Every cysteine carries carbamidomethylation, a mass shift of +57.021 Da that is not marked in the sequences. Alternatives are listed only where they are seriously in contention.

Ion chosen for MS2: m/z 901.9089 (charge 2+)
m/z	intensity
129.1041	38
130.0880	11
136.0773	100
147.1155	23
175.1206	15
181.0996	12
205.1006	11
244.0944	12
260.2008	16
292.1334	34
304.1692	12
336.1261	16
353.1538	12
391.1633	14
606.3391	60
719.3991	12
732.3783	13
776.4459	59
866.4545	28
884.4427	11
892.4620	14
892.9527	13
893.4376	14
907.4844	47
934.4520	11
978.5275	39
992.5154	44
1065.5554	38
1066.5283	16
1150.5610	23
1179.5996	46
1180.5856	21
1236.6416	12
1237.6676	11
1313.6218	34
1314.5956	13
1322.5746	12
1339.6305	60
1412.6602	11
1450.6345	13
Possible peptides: {"GDYQCNSAMGISQMLK": 0.99}
Modified residues: only the fixed ones; Formula: C73H119N21O26S3; Monoisotopic mass: 1801.7797 Da; Mass error: +13.0 ppm; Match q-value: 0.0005; Species: Homo sapiens; Precursor neutral mass: 1801.803 Da; Stretches of unproven order: G1-Y3, G10-I11, S12-M14
Interpreted peaks:
147.1155 → y1
260.2008 → y2
606.3391 → y5
776.4459 → y7
907.4844 → y8
978.5275 → y9
1065.5554 → y10
1179.5996 → y11
1339.6305 → y12
336.1261 → b3
129.1041 → y1-18
130.0880 → y1-17
292.1334 → YQ internal
136.0773 → Y immonium

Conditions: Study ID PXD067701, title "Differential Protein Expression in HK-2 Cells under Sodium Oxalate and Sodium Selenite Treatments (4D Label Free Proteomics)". The sample analysed here came from Homo sapiens. Sample conditions: strain: HK-2; material: cells. The peptides result from digestion with trypsin. Tandem mass spectra were obtained on Q Exactive by means of HCD fragmentation.